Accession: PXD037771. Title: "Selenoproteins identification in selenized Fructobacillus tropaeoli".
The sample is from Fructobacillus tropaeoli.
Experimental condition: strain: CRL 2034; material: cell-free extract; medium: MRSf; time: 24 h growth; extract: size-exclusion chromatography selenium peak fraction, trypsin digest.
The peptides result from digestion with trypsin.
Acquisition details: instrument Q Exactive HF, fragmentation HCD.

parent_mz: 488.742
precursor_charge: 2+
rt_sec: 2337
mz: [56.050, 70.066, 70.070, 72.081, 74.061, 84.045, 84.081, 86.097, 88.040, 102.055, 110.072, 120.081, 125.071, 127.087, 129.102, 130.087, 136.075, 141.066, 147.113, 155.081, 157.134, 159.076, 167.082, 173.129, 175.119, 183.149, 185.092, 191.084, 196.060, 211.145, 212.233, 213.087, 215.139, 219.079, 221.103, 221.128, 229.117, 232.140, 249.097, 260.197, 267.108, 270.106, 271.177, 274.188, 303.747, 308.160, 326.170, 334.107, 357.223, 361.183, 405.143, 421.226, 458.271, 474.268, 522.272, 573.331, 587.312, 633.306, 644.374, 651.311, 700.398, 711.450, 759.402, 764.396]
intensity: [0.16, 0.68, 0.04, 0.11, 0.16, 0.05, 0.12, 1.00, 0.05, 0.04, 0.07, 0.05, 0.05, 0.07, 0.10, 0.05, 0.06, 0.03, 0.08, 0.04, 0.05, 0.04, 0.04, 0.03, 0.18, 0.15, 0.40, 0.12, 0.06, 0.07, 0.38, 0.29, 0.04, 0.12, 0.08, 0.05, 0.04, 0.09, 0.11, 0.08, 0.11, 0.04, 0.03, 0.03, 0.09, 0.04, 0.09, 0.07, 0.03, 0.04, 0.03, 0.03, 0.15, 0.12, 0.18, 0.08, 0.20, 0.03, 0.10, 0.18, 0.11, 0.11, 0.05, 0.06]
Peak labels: y1 +R at 175.119, y2 +V at 274.188, y3 +M(+15.99) at 421.226, y4 +T at 522.272, y5 +E at 651.311, y6 +L at 764.396, b2 +DP at 213.087, b3 +L at 326.170, y3-CH4SO at 357.223, y4-CH4SO at 458.271, y5-CH4SO at 587.312, y5-H2O at 633.306, y6-CH4SO at 700.398, b3-H2O at 308.160, a1 at 88.040, a2 at 185.092, PL-CO internal at 183.149, PL internal at 211.145, P immonium at 70.066, V immonium at 72.081, T immonium at 74.061, E-H2O immonium at 84.045, L/I immonium at 86.097, E immonium at 102.055
Interpretation: DPLETM(+15.99)VR
Confidence in the match: 99%
Modifications: oxidation on M6
Calculated monoisotopic mass: 975.4695 Da
Protein match: Integral membrane protein (FTRO_0031460, A0A3F3H0M9)
Organism: Fructobacillus tropaeoli
Precursor neutral mass: 975.469 Da
Probable second peptide in the scan: M(+15.99)ADAVIEGR/2 at m/z 489.24, with b2 at 219.079, y2 at 232.140, b3 at 334.107, y3 at 361.183, b4 at 405.143, y4 at 474.268, y5 at 573.331, y6 at 644.374, y7 at 759.402